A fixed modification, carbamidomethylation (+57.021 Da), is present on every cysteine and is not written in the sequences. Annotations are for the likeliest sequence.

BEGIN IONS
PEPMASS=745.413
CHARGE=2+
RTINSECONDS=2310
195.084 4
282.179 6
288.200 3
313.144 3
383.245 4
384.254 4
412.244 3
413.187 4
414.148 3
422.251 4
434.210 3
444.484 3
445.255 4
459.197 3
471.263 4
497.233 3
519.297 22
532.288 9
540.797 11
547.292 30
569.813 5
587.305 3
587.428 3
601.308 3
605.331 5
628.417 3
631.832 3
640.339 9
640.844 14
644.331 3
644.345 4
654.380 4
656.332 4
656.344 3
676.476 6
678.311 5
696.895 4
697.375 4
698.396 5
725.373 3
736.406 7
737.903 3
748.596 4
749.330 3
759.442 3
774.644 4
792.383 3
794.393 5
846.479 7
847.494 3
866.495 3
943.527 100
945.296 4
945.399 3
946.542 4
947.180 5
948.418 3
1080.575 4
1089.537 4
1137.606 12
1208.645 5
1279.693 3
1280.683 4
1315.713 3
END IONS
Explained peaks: 288.200 -> y2 | 628.417 -> y5 | 759.442 -> y6 | 846.479 -> y7 | 943.527 -> y8 | 1080.575 -> y9 | 540.797 -> y9(2+) | 1137.606 -> y10 | 1208.645 -> y11 | 1279.693 -> y12 | 640.339 -> y12(2+) | 696.895 -> y13(2+) | 282.179 -> b3 | 547.292 -> b6 | 644.345 -> b7 | 1089.537 -> b11 | 1315.713 -> b13 | 384.254 -> y3-17 | 532.288 -> y9-17(2+) | 631.832 -> y12-17(2+) | 519.297 -> a6 | 736.406 -> precursor-18(2+) | 195.084 -> int. GH | 640.844 -> y12(2+) 13C
Putative IDs:
  PIAAGHPSMNLLLR [0.99]
PTMs: none
Formula: C66H112N20O17S
Share of listed intensity explained: 65%
Backbone bonds with an ion: 12 of 13
Observed mass: 1488.811 Da
Order not shown by the fragments: N10-L11

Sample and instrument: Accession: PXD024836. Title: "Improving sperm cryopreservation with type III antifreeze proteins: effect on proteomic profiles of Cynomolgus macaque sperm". Recorded for this sample: organism: Macaca fascicularis; material: sperm. Protease used: trypsin. The instrument in this experiment was timsTOF Pro.